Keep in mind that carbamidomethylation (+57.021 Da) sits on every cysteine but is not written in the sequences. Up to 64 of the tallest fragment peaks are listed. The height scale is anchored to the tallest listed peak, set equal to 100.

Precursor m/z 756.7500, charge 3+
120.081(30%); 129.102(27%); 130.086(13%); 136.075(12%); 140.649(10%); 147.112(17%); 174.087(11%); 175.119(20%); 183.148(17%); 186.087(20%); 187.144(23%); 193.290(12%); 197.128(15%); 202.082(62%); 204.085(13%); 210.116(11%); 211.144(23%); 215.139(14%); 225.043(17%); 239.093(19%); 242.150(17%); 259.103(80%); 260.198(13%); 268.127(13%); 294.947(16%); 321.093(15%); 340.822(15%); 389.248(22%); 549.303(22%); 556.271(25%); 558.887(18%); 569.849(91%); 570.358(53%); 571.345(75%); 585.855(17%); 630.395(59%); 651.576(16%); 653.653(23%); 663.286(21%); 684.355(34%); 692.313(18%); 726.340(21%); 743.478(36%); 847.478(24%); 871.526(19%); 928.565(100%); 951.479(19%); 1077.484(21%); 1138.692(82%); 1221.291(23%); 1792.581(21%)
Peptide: QLENGTTLGQSPLGQIQLTIR via the M+1 peak
Confidence in the match: 85%
Competing matches: something else, probability 15%
Modifications: none
Elemental formula: C97H167N29O33
Monoisotopic mass: 2266.2281 Da
Intensity explained: 33%
Cleavages seen: 8 of 20
Protein match: Extended synaptotagmin-2 (ESYT2, A0FGR8)
Protein positions: 775-795
Measured neutral mass: 2267.228 Da (M+1 peak)
Marked peaks:
| m/z | ion |
|---|---|
| 928.565 | y8 |
| 569.849 | y10²⁺ |
| 1138.692 | y10 |
| 630.395 | y5 |
| 743.478 | y6 |
| 389.248 | y3 |
| 726.340 | b7-H2O |
| 175.119 | y1 |
| 871.526 | y7 |
| 242.150 | b2 |

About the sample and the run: The specimen is from Homo sapiens. The protease here was trypsin. These are HCD spectra.